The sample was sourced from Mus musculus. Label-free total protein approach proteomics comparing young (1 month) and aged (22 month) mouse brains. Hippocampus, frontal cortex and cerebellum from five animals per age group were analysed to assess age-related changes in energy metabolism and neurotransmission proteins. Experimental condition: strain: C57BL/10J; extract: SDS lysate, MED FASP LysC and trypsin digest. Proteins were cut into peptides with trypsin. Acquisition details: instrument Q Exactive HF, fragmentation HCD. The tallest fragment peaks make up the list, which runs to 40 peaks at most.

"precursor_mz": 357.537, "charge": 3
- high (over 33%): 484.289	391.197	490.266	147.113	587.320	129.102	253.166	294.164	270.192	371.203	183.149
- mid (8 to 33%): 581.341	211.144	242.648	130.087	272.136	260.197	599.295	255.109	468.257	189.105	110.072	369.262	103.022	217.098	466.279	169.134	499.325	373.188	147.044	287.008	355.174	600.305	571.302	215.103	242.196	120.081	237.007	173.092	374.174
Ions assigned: 147.113 (y1) | 391.197 (y3) | 490.266 (y4) | 587.320 (y5) | 294.164 (y5++) | 270.192 (b2) | 369.262 (b3) | 484.289 (b4) | 242.648 (b4++) | 581.341 (b5) | 129.102 (y1-H2O) | 130.087 (y1-NH3) | 373.188 (y3-H2O) | 374.174 (y3-NH3) | 253.166 (b2-NH3) | 466.279 (b4-H2O) | 242.196 (a2) | 215.103 (int. VD) | 371.203 (int. RVD) | 468.257 (int. RVDP) | 120.081 (imm(F))
Match: LRVDPVN[Ammonia-loss]FK [75%]
Measured neutral mass: 1069.589 Da